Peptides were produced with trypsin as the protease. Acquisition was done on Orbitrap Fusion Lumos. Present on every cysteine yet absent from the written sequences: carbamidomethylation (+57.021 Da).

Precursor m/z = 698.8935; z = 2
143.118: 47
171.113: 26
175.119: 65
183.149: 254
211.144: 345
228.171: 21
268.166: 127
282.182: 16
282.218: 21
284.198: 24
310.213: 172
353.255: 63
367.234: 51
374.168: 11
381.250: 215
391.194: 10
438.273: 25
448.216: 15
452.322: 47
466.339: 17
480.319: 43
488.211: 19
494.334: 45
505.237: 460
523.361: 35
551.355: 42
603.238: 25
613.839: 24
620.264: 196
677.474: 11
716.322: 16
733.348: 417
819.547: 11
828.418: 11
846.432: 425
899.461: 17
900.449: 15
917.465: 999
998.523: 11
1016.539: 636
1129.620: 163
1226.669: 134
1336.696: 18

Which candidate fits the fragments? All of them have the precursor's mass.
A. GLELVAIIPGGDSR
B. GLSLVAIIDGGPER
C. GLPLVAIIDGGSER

Choice C, GLPLVAIIDGGSER. Matching b and y ions: 4 for A, 4 for B and 17 for C.

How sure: 99%
Peaks accounted for:
917.47: y9
1016.54: y10
505.24: y5
846.43: y8
733.35: y7
211.14: LP internal
183.15: LP-CO internal
381.25: b4
620.26: y6
310.21: PLV internal
1129.62: y11
1226.67: y12
268.17: b3
175.12: y1
353.26: a4
143.12: a2
452.32: a5
494.33: PLVAI internal
480.32: b5
551.36: b6
523.36: a6
171.11: b2
603.24: y6-NH3
613.84: y12++
284.20: LVA internal
488.21: y5-NH3
899.46: y9-H2O
716.32: y7-NH3
448.22: y4
900.45: y9-NH3
374.17: y3-NH3
828.42: y8-H2O
998.52: y10-H2O
391.19: y3